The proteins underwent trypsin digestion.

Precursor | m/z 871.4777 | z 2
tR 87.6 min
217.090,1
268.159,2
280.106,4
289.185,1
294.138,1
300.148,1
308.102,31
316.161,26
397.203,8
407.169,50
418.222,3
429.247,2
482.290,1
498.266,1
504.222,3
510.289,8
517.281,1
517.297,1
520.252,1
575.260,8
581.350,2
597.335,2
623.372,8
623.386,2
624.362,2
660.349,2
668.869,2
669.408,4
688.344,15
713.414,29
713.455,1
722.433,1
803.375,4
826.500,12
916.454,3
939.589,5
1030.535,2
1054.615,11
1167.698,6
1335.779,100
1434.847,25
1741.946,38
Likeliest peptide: FC[Carbamidomethyl]VPAIDIIPVVEAAK
Assignment confidence: confident, 99%
Modified residues: carbamidomethylation on C2
Formula: C81H132N18O22S
Calculated mass: 1740.9484 Da
Error: -4.4 ppm
Share of listed intensity explained: 87%
Bond coverage: 11 of 15
Termini: one end was not made by the enzyme
Residues whose order the peaks leave open: F1-C2, P10-V11, A14-K16
Assignments: 289.19: y3 | 418.22: y4 | 517.30: y5 | 713.41: y7 | 826.50: y8 | 939.59: y9 | 1054.62: y10 | 1167.70: y11 | 1335.78: y13 | 1434.85: y14 | 308.10: b2 | 407.17: b3 | 504.22: b4 | 575.26: b5 | 688.34: b6 | 803.38: b7 | 916.45: b8 | 280.11: a2 | 660.35: a6 | 1741.95: precursor | 397.20: int PAID | 510.29: int PAIDI | 623.37: int PAIDII